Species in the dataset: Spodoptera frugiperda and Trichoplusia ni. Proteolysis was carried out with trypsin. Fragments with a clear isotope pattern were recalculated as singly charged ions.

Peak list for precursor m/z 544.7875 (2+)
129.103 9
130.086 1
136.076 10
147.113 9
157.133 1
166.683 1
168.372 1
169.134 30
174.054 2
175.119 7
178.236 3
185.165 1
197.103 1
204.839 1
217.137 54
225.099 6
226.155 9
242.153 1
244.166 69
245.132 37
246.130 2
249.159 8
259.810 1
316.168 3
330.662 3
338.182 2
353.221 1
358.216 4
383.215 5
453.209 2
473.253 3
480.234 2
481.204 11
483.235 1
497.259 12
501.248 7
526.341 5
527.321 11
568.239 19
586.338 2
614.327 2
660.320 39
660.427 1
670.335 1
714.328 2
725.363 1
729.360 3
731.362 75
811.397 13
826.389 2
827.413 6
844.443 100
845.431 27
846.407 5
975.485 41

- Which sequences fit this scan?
  IMLAYNHAR
Confidence: 0.99

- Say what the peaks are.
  {"Y immonium": 136.076, "y1": 175.119, "a2": 217.137, "b2": 245.132, "int(MLA)": 316.168, "y5 2+": 330.662, "b3": 358.216, "y3": 383.215, "y4-NH3": 480.234, "y4": 497.259, "y5": 660.320, "y6-NH3": 714.328, "y6": 731.362, "b7-NH3": 826.389, "y7-NH3": 827.413, "y7": 844.443, "y8": 975.485}

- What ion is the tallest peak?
  You are looking at y7 at m/z 844.443, which corresponds to the last 7 residues (LAYNHAR), charge 1+.